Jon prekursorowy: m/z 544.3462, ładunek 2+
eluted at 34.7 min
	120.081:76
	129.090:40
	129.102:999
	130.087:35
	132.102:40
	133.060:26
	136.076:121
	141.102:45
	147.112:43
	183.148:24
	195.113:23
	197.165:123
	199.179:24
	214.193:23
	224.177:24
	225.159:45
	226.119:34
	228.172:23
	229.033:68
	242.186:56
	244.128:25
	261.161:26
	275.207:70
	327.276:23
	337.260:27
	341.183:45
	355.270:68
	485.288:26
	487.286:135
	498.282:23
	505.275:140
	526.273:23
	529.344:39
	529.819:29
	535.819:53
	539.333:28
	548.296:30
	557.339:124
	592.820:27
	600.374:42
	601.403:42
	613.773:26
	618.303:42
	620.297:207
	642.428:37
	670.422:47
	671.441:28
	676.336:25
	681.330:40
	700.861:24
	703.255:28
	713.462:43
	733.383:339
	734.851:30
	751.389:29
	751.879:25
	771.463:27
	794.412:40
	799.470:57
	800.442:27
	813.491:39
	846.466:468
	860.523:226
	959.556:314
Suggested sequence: KVFLLPDKK
Confidence in the match: 0.99
Modified residues: none | Chemical formula: C53H90N12O12 | Theoretical neutral mass: 1086.6801 Da | Explained intensity: 35% | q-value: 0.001 | Neutral mass: 1086.678 Da | Order not fixed by the main ion series: K1-V2, P6-D7
Fragment assignments:
- 120.081: Imm-F
- 129.102: y1-18
- 130.087: y1-17
- 147.112: y1
- 228.172: b2
- 275.207: y2
- 487.286: y4
- 600.374: y5
- 601.403: b5
- 713.462: y6
- 813.491: b7
- 860.523: y7
Likely interfering peptide: KLILDSARAT (2+), giving b2 242.186, b3 355.270, y5 505.275, y6 620.297, y7 733.383, y8 846.466, y9 959.556

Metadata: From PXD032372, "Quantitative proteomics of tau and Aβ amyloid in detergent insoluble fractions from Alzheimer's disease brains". Source organism: Homo sapiens. Conditions of this sample: material: frontal cortex; clinical group: Alzheimer's disease. The peptides result from digestion with Lys-N. The instrument was Orbitrap Eclipse, and the fragmentation method was HCD.